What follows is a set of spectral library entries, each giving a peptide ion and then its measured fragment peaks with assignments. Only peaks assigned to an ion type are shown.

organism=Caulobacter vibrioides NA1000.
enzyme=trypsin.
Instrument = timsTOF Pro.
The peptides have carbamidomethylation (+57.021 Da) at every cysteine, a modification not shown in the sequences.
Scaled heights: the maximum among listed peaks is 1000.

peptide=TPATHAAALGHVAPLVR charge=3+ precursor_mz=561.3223
555.363=1000 <y5>
1681.952=851 <precursor>
654.432=510 <y6>
1580.893=437 <y16>
848.508=395 <y8>
1174.709=320 <y12>
1483.870=289 <y15>
1412.810=273 <y14>
484.326=220 <y4>
1028.524=186 <b11>
1311.771=181 <y13>
721.360=122 <b8>
381.190=114 <internal ATHA>
508.256=113 <b5>
371.195=99 <b4>
790.960=86 <y16++>
252.133=83 <b3-H2O>
Posterior probability: 0.99

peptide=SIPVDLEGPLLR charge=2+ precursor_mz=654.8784
1108.637=1000 <y10>
912.514=269 <y8>
684.402=171 <y6>
555.360=169 <y5>
797.485=98 <y7>
1011.586=82 <y9>
312.154=80 <internal PVD>
554.280=62 <internal PVDLE>
425.237=41 <internal IPVD>
498.339=36 <y4>
397.242=28 <b4>
611.302=19 <internal PVDLEG>
Posterior probability: 0.99